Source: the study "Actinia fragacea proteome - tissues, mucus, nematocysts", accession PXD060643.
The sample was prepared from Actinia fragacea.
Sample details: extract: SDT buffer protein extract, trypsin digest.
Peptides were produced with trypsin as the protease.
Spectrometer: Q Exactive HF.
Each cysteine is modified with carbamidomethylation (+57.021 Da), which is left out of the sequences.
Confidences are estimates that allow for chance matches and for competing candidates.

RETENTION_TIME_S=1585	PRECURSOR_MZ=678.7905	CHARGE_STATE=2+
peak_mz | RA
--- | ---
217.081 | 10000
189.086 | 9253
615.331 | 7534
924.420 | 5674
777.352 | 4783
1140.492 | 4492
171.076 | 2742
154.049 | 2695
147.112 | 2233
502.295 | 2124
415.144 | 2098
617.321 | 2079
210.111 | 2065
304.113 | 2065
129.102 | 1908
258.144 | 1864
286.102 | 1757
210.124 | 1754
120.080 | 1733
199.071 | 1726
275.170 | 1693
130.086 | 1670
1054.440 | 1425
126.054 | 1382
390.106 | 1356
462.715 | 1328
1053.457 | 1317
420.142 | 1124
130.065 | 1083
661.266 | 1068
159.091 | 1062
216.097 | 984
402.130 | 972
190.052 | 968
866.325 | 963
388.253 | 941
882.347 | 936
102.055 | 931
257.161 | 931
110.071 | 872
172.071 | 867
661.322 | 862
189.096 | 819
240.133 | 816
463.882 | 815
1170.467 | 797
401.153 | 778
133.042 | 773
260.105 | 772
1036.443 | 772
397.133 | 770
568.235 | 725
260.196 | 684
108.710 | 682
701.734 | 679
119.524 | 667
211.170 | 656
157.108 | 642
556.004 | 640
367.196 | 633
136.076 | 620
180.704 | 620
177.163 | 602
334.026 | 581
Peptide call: SESEFCDNLQK
P(correct): 0.99
Other contenders: -
Molecular formula: C55H85N15O23S
Error: +0.1 ppm
Bond coverage: 9 of 10
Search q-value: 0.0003
From protein: Nck-associated protein 1 homolog isoform X2 (LOC116294716, A0A6P8I037)
Residues: 1002-1012
Neutral mass: 1355.566 Da
Order taken from the database: S1-E2
Marked peaks:
y1+ 147.112
y2+ 275.170
y3+ 388.253
y4+ 502.295
y5+ 617.321
y6+ 777.352
y7+ 924.420
y7++ 462.715
y8+ 1053.457
y9+ 1140.492
b2+ 217.081
b3+ 304.113
y1-H2O+ 129.102
y1-NH3+ 130.086
y2-H2O+ 257.161
y2-NH3+ 258.144
y8-NH3+ 1036.443
b2-H2O+ 199.071
b3-H2O+ 286.102
b4-H2O+ 415.144
a2+ 189.086
internal-CDN 390.106
Imm-E 102.055
Imm-F 120.080
Imm-C(cam) 133.042